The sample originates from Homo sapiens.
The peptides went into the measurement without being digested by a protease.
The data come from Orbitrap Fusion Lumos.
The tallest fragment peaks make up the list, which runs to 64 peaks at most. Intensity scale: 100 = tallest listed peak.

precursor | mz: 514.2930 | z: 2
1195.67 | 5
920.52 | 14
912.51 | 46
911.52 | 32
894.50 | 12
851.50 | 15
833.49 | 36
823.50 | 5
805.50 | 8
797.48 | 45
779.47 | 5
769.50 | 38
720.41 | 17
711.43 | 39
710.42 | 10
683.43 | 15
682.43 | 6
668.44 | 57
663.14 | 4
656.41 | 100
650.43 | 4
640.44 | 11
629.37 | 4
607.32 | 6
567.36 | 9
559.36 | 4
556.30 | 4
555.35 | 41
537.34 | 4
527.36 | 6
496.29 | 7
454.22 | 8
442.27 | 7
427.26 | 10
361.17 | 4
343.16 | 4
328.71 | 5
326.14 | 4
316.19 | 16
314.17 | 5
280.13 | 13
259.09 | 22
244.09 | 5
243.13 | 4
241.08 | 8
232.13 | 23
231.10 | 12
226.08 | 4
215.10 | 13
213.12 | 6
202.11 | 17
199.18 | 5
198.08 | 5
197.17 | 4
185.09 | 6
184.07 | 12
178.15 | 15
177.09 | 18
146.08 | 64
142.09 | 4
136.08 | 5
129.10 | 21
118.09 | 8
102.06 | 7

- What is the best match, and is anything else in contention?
  EELPRLLSA (confidence 0.99)

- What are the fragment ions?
  656.41 y6+; 769.50 y7+; 833.49 b7-H2O+; 259.09 b2+; 177.09 y2+; 720.41 b6-H2O+; 851.50 b7+; 920.52 b8-H2O+; 231.10 a2+; 567.36 int(PRLLS); 241.08 b2-H2O+; 102.06 a1+; 496.29 int(ELPR); 607.32 b5-H2O+; 328.71 y6++; 823.50 a7+; 559.36 y5+